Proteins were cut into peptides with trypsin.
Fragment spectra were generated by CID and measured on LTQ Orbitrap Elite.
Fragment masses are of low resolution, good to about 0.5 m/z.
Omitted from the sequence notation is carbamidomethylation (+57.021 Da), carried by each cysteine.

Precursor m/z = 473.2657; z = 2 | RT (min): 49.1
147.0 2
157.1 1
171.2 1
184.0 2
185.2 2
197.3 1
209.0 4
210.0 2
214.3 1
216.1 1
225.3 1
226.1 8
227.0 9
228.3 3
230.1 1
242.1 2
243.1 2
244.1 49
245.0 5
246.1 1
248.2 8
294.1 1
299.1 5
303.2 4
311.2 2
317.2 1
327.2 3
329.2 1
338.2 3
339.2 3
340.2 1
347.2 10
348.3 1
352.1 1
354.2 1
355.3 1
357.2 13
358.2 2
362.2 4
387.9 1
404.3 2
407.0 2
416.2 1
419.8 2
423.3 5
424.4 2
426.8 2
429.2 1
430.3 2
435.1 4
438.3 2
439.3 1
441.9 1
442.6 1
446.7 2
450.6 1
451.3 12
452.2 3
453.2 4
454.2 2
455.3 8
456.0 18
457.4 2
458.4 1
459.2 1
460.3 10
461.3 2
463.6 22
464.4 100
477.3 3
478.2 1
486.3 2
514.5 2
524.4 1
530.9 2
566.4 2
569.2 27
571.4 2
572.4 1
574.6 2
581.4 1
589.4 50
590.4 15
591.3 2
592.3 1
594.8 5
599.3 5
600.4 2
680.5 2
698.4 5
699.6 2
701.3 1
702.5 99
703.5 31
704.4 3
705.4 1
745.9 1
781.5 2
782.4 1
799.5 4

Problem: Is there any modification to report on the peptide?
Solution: No modifications to list.

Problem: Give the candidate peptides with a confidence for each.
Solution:
  DQIEIVTK (99%)

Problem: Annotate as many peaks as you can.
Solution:
* 147.0 = y1
* 226.1 = b2-H2O
* 227.0 = b2-NH3
* 244.1 = b2
* 248.2 = y2
* 339.2 = b3-H2O
* 347.2 = y3
* 357.2 = b3
* 358.2 = b3 M+1
* 460.3 = y4
* 461.3 = y4 M+1
* 464.4 = p-H2O++
* 486.3 = b4
* 589.4 = y5
* 590.4 = y5 M+1
* 599.3 = b5
* 600.4 = b5 M+1
* 698.4 = b6
* 702.5 = y6
* 703.5 = y6 M+1
* 799.5 = b7

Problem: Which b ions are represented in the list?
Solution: b2, b3, b4, b5, b6 and b7.

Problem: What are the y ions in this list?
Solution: y1, y2, y3, y4, y5 and y6.